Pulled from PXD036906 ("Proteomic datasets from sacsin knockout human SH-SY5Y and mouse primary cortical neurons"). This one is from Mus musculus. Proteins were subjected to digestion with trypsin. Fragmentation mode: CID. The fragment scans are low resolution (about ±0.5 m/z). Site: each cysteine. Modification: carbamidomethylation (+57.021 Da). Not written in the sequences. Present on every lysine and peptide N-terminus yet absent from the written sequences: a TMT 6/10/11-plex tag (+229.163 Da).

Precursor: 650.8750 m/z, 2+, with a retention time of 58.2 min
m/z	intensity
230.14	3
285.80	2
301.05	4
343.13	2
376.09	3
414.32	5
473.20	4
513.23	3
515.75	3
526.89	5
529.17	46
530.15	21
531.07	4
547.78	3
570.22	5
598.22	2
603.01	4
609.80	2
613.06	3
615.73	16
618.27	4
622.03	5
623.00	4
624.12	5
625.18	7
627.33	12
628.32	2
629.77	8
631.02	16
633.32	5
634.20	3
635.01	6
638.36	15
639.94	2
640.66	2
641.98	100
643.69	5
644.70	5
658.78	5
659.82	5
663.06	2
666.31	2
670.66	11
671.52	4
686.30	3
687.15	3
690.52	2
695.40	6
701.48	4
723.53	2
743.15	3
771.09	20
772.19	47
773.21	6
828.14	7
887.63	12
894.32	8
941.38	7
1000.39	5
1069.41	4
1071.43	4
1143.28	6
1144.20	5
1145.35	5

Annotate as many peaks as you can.
473.20 -> y4+, 772.19 -> y7+, 887.63 -> y8+, 1000.39 -> y9+, 301.05 -> b1+, 414.32 -> b2+, 529.17 -> b3+, 771.09 -> b5+, 941.38 -> b7+, 1069.41 -> b8+, 624.12 -> b4-H2O+, 641.98 -> prec-H2O++, 773.21 -> y7+ isotope

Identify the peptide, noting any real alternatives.
ALDLEGLQGR
Confidence: high

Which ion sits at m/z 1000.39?
You are looking at y9+ at m/z 1000.39, which corresponds to the last 9 residues (LDLEGLQGR), charge 1+.

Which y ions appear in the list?
y4, y7, y8 and y9.

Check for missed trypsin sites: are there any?
Missed sites: 0.